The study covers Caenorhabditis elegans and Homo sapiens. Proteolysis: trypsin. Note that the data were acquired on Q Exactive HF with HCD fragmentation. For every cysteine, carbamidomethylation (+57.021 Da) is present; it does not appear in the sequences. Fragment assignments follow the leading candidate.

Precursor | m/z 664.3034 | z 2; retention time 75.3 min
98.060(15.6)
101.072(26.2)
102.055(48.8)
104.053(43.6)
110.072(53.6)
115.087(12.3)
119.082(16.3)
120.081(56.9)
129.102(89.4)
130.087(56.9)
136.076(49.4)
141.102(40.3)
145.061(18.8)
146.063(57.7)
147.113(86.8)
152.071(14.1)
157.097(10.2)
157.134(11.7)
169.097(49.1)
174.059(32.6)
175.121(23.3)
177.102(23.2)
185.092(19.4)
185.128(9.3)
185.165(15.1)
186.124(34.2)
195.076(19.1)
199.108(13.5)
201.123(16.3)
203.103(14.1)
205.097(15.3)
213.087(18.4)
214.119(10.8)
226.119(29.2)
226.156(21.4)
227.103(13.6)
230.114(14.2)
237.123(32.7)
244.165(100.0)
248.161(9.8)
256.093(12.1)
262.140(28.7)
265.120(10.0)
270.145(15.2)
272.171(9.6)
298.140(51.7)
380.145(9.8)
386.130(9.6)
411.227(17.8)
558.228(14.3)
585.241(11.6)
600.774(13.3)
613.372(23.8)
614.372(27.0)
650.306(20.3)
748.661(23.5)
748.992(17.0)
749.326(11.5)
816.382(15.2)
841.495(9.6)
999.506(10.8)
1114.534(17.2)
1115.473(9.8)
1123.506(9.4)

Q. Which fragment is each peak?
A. 147.113 y1+ +K; 262.140 y2+ +D; 585.241 y4+ +CY; 265.120 b2+ +TY; 380.145 b3+ +D; 129.102 y1-H2O+; 130.087 y1-NH3+; 237.123 a2+; 110.072 Imm-H; 136.076 Imm-Y

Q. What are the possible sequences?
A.
1. TYDLHICYDK	high

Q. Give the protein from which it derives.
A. Ubiquitin-like-conjugating enzyme ATG3 (atg-3, Q9N369, Caenorhabditis elegans), residues 191 to 200.

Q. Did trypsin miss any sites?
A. None.

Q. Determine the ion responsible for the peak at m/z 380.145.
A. m/z 380.145 is due to b3+, that is, the first 3 residues (TYD), charge 1+.